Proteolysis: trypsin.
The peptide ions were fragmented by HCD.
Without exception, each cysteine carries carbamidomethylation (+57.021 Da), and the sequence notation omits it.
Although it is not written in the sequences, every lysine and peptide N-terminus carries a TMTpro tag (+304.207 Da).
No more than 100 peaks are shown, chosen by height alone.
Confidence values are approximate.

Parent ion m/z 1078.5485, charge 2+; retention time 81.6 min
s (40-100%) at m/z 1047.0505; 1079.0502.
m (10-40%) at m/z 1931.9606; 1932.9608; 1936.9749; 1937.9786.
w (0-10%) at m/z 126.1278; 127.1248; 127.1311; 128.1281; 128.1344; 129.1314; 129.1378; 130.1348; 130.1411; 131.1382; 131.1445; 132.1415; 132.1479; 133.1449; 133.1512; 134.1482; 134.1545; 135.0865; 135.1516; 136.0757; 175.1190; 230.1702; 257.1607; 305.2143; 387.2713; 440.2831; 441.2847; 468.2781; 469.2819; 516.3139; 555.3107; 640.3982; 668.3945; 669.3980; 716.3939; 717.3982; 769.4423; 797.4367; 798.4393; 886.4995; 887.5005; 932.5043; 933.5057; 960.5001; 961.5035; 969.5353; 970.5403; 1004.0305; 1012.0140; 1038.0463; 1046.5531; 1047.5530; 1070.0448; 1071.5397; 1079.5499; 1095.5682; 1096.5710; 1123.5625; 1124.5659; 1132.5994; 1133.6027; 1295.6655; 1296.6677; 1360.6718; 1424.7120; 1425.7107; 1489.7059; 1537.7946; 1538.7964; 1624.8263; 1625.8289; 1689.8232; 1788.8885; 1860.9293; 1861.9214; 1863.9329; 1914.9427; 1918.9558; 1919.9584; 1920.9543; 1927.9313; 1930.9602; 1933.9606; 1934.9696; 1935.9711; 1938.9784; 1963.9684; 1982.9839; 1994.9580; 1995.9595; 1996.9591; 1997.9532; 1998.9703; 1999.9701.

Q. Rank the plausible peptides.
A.
* YSLEYYM(ox)GLAEELVR (0.99)

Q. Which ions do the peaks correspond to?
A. 126.1278: tag reporter, 127.1248: tag reporter, 127.1311: tag reporter, 128.1281: tag reporter, 128.1344: tag reporter, 129.1314: tag reporter, 129.1378: tag reporter, 130.1348: tag reporter, 130.1411: tag reporter, 131.1382: tag reporter, 131.1445: tag reporter, 132.1415: tag reporter, 132.1479: tag reporter, 133.1449: tag reporter, 133.1512: tag reporter, 134.1482: tag reporter, 134.1545: tag reporter, 135.1516: tag reporter, 136.0757: immonium Y, 175.1190: y1, 257.1607: y2-17, 305.2143: cleaved tag, 387.2713: y3, 440.2831: a1, 441.2847: a1 isotope, 468.2781: b1, 469.2819: b1 isotope, 516.3139: y4, 555.3107: b2, 640.3982: a3, 668.3945: b3, 669.3980: b3 isotope, 716.3939: y6, 717.3982: y6 isotope, 769.4423: a4, 797.4367: b4, 798.4393: b4 isotope, 886.4995: y8, 887.5005: y8 isotope, 932.5043: a5, 933.5057: a5 isotope, 960.5001: b5, 961.5035: b5 isotope, 969.5353: y9-64, 970.5403: y9-64 isotope, 1046.5531: precursor-64(2+), 1070.0448: precursor-17(2+), 1095.5682: a6, 1096.5710: a6 isotope, 1123.5625: b6, 1124.5659: b6 isotope, 1132.5994: y10-64, 1133.6027: y10-64 isotope, 1295.6655: y11-64, 1424.7120: y12-64, 1537.7946: y13-64, 1624.8263: y14-64, 1963.9684: b14-18

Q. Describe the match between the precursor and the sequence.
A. The calculated m/z equals 1078.5489; accordingly, the error equals -0.3 ppm.

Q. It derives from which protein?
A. Pyruvate carboxylase, mitochondrial (Pc, Q05920), residues 718 to 732; number of other genes with the same peptide: 1.

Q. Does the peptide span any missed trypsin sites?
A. Zero missed sites.

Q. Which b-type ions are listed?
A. b1, b2, b3, b4, b5 and b6.